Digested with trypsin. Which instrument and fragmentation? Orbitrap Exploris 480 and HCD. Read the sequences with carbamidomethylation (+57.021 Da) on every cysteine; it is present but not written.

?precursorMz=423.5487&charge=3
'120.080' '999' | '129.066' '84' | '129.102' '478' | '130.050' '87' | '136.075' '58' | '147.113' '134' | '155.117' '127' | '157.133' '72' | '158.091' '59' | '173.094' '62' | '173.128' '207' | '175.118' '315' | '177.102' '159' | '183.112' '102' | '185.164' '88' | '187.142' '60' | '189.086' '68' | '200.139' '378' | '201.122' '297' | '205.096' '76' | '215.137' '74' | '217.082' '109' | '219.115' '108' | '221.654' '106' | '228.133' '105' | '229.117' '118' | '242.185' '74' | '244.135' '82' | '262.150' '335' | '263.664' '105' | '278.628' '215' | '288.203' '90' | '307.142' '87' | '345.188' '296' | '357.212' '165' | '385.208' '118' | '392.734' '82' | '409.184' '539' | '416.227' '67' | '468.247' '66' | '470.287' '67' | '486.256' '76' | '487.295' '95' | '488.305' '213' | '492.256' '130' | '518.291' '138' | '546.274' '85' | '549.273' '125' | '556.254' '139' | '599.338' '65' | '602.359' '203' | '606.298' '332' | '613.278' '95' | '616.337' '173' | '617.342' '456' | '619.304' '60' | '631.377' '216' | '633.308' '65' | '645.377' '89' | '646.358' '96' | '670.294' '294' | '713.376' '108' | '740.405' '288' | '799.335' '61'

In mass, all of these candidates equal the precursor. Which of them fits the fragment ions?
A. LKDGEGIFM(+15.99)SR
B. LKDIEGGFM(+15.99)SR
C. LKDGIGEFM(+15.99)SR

Best fit: B
Tally of matched b and y ions: 9 for A, 14 for B and 9 for C.

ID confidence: near certain
Interpreted peaks: 120.080 is imm F | 158.091 is y1-NH3+ | 175.118 is y1+ | 205.096 is y3++ | 242.185 is b2+ | 262.150 is y2+ | 278.628 is y4++ | 307.142 is y5++ | 345.188 is y3-CH4SO+ | 357.212 is b3+ | 409.184 is y3+ | 486.256 is KDIE internal | 492.256 is y4-CH4SO+ | 549.273 is y5-CH4SO+ | 556.254 is y4+ | 599.338 is b5+ | 606.298 is y6-CH4SO+ | 613.278 is y5+ | 670.294 is y6+ | 713.376 is b7+ | 799.335 is y7+